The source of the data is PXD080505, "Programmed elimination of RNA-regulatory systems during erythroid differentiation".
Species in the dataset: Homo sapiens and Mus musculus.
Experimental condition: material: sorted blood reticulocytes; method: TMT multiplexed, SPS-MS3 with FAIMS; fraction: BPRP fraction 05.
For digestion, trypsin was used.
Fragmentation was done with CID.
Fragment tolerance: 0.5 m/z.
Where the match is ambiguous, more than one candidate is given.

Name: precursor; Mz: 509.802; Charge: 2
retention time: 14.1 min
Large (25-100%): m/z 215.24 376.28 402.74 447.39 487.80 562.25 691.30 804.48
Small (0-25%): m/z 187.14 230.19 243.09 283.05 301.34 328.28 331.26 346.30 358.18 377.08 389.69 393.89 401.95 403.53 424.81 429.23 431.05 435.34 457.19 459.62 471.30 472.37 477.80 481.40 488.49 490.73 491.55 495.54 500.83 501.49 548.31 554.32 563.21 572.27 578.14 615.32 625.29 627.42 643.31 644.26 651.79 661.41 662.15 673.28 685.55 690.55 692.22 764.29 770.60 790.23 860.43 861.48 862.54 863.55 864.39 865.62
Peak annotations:
| m/z | ion |
|---|---|
| 376.28 | y1 +K(+229.16) |
| 447.39 | y2 +A |
| 562.25 | y3 +D |
| 691.30 | y4 +E |
| 346.30 | y4^2+ |
| 804.48 | y5 +I |
| 402.74 | y5^2+ |
| 215.24 | b2 +TI |
| 328.28 | b3 +I |
| 457.19 | b4 +E |
| 572.27 | b5 +D |
| 643.31 | b6 +A |
| 358.18 | y1-H2O |
| 554.32 | b5-H2O |
| 625.29 | b6-H2O |
| 187.14 | a2 |
| 615.32 | a6 |
| 500.83 | p-H2O^2+ |
| 377.08 | y1 13C |
| 563.21 | y3 13C |
| 644.26 | b6 13C |
| 692.22 | y4 13C |
ID: TIIEDAK(+229.16)
Reliability: almost certain, 99%
Modified residues: a TMT 6/10/11-plex tag on K7 | Calculated monoisotopic mass: 1017.5909 Da | Matched intensity: 77% | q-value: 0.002 | Protein: MICOS complex subunit Mic60 (Immt, Q8CAQ8) | Protein positions: 306-312